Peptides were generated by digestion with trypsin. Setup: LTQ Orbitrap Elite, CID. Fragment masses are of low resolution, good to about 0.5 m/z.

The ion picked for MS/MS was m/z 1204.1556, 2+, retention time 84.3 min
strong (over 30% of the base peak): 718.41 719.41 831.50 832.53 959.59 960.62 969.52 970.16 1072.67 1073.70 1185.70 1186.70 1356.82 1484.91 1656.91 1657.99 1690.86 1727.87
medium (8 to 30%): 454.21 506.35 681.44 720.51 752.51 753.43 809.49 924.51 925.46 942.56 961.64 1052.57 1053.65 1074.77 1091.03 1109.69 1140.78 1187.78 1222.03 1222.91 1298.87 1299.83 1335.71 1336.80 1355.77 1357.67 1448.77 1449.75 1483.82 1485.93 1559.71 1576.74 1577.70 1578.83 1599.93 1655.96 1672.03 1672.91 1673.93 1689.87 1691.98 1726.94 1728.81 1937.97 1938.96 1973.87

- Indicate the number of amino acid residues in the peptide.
  The peptide has 25 residues.

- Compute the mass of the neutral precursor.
  2406.297 Da, calculated as (m/z − 1.00728) × 2.

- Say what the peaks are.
  506.35 -> y4, 718.41 -> y6 +PD, 831.50 -> y7 +I, 959.59 -> y8 +Q, 1072.67 -> y9 +I, 1185.70 -> y10 +L, 1298.87 -> y11 +I, 1355.77 -> y12 +G, 1483.82 -> y14 +GA, 1655.96 -> y16 +GD, 1726.94 -> y17 +A, 969.52 -> y19^2 +PL, 681.44 -> b8, 752.51 -> b9 +A, 809.49 -> b10 +G, 924.51 -> b11 +D, 1052.57 -> b13 +GA, 1109.69 -> b14 +G, 1335.71 -> b16 +IL, 1448.77 -> b17 +I, 1576.74 -> b18 +Q, 1689.87 -> b19 +I, 942.56 -> y8-NH3, 1672.03 -> b19-H2O, 1672.91 -> b19-NH3, 719.41 -> y6 13C, 753.43 -> b9 13C, 1449.75 -> b17 13C, 1577.70 -> b18 13C, 1673.93 -> b19-NH3 13C, 1690.86 -> b19 13C

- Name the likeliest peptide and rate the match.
  GAVGADPLAGDGAGILIQIPDAFLR - high, 99%

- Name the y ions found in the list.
  y4, y6, y7, y8, y9, y10, y11, y12, y14, y16, y17 and y19.